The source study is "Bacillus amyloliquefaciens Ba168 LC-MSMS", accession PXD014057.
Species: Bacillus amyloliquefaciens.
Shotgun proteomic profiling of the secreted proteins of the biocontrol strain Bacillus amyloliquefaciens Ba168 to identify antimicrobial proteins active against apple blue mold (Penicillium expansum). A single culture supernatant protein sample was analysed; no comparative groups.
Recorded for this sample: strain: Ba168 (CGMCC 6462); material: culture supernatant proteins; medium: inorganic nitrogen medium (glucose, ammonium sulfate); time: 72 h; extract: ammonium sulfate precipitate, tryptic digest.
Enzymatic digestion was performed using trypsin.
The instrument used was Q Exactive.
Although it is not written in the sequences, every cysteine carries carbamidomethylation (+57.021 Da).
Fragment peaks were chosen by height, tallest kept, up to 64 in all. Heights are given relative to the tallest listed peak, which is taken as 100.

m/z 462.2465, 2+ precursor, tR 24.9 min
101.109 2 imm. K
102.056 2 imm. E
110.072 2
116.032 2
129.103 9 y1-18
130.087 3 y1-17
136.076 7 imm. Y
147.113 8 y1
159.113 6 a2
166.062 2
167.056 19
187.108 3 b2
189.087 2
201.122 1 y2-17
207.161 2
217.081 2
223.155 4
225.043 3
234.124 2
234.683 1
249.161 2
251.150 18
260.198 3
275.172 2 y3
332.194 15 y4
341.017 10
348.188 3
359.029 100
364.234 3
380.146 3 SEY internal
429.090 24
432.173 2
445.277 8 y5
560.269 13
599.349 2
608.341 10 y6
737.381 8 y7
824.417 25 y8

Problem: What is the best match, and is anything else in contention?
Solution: VSEYLGGAK
Estimated confidence: near certain, 99%
Alternatives: nothing close

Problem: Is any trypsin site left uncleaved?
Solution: None were missed.

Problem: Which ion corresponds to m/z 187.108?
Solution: m/z 187.108 is identified as b2, representing the first 2 residues (VS), charge 1+.